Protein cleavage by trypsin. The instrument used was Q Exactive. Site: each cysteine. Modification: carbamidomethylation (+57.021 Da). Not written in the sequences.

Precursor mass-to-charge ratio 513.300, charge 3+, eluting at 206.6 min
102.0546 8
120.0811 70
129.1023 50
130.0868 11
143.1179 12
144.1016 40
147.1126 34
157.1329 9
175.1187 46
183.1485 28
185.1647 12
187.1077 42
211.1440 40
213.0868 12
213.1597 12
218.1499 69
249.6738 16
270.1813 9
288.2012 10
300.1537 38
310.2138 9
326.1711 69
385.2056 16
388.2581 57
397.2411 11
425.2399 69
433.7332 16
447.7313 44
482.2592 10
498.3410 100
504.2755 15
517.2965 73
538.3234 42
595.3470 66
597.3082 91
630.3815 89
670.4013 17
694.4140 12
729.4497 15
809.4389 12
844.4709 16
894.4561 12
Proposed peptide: DPIVLGVDVLEGIAK 99%
Mods: none
Formula: C70H120N16O22
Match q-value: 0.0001
Order not fixed by the main ion series: D1-P2, G12-I13
Explained peaks: 630.38 -> y6+ | 517.30 -> y5+ | 218.15 -> y2+ | 326.17 -> b3+ | 425.24 -> b4+ | 595.35 -> b6+ | 388.26 -> y4+ | 129.10 -> y1-H2O+ | 538.32 -> b5+ | 211.14 -> int PI | 300.15 -> int LEG | 147.11 -> y1+ | 183.15 -> int PI-CO | 385.21 -> int LGVD | 844.47 -> y8+ | 729.45 -> y7+ | 213.16 -> int IV | 185.16 -> int IV-CO | 694.41 -> b7+ | 213.09 -> b2+ | 809.44 -> b8+ | 130.09 -> y1-NH3+ | 397.24 -> a4+ | 310.21 -> int PIV | 270.18 -> int VLG | 102.05 -> E immonium